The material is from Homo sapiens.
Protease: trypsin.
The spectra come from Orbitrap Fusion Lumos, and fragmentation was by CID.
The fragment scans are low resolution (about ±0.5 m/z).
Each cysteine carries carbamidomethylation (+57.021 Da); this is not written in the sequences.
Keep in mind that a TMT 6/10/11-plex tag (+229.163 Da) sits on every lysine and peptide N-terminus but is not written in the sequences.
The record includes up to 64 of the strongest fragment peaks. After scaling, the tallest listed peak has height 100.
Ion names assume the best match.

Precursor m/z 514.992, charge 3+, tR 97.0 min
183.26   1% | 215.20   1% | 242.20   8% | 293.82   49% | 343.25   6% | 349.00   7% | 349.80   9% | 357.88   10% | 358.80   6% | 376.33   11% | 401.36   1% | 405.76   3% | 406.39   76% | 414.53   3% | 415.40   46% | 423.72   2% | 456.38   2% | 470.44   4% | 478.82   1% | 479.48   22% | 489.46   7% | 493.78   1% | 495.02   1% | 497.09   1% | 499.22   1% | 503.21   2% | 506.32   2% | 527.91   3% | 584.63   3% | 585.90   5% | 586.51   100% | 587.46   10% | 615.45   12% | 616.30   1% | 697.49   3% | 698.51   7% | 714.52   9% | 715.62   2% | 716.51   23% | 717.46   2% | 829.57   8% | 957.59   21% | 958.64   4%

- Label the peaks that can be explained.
  376.33 y1, 489.46 y2, 586.51 y3, 293.82 y3²⁺, 714.52 y4, 357.88 y4²⁺, 414.53 y5²⁺, 615.45 b4, 716.51 b5, 829.57 b6, 415.40 b6²⁺, 957.59 b7, 479.48 b7²⁺, 527.91 b8²⁺, 697.49 y4-NH3, 698.51 b5-H2O, 349.80 b5-H2O²⁺, 406.39 b6-H2O²⁺, 470.44 b7-H2O²⁺, 616.30 b4 13C, 715.62 y4 13C, 717.46 b5 13C, 958.64 b7 13C

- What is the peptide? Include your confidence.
  QASVTLQPLK
Assignment confidence: confident
Next best: none

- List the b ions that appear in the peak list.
  b4, b5, b6, b7 and b8.